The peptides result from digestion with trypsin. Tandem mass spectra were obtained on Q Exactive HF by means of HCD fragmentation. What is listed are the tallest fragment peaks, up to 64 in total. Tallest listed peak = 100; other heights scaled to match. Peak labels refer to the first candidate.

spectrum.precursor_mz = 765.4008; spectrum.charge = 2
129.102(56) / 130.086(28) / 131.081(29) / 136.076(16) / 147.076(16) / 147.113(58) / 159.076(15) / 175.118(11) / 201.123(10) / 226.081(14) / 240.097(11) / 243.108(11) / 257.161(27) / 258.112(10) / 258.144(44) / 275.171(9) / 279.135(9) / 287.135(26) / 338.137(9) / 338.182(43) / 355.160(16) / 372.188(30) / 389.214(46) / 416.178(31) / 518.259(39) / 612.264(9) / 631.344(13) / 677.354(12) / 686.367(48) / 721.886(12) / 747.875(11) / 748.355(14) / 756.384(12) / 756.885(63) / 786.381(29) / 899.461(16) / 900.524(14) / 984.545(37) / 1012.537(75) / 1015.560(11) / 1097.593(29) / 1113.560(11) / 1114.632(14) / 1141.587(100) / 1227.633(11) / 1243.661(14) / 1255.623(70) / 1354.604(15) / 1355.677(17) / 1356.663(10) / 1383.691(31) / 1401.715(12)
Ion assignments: 147.113: y1 +K | 275.171: y2 +Q | 389.214: y3 +N | 518.259: y4 +E | 631.344: y5 +L | 900.524: y7 +RI | 1015.560: y8 +D | 1114.632: y9 +V | 1243.661: y10 +E | 686.367: y11 2+ +Q | 721.886: y12 2+ +A | 159.076: b2 +SA | 287.135: b3 +Q | 416.178: b4 +E | 786.381: b7 +VDR | 899.461: b8 +I | 1012.537: b9 +L | 1141.587: b10 +E | 1255.623: b11 +N | 1383.691: b12 +Q | 129.102: y1-H2O | 130.086: y1-NH3 | 257.161: y2-H2O | 258.144: y2-NH3 | 372.188: y3-NH3 | 1097.593: y9-NH3 | 677.354: y11-H2O 2+ | 612.264: b6-H2O | 131.081: a2 | 984.545: a9 | 1227.633: a11 | 756.384: precursor-H2O 2+ | 756.885: precursor-NH3 2+ | 243.108: int. NQ
Proposed sequence: SAQEVDRILENQK (50%) or SAQEVDRLLENQK (50%)
Neutral mass: 1528.787 Da